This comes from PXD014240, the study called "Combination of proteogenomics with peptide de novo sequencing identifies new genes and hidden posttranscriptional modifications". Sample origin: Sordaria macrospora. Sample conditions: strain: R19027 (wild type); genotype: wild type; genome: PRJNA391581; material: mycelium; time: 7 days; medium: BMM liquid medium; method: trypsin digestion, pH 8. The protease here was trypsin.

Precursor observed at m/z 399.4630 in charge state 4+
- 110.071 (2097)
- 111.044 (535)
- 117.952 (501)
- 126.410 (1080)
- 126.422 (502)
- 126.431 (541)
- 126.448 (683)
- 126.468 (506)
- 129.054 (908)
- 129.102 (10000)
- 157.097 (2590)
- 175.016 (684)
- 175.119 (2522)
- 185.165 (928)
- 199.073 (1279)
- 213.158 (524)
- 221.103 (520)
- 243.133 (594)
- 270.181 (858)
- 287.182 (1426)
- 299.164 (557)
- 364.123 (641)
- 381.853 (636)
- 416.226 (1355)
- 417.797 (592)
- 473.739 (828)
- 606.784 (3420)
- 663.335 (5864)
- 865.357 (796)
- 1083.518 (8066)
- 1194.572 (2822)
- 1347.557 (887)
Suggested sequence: IGVLEHDEEKGGRR
Assignment confidence: near certain
Other contenders: nothing close
PTMs: none
Precursor mass error: +0.4 ppm
Share of listed intensity explained: 79%
Backbone bonds with an ion: 7 of 13
Protein: 40S ribosomal protein S19 (SMACR_02105, A0A8S8ZGC6)
Observed mass: 1593.823 Da
Order taken from the database: I1-V3, K10-R13
Annotation: {"H immonium": 110.071, "GV-CO internal": 129.102, "GV internal": 157.097, "y1": 175.119, "VL-CO internal": 185.165, "VL internal": 213.158, "LE internal": 243.133, "b3": 270.181, "y5^2": 287.182, "y7^2": 416.226, "y8^2": 473.739, "y10^2": 606.784, "y11^2": 663.335, "y9": 1083.518, "y10-H2O": 1194.572}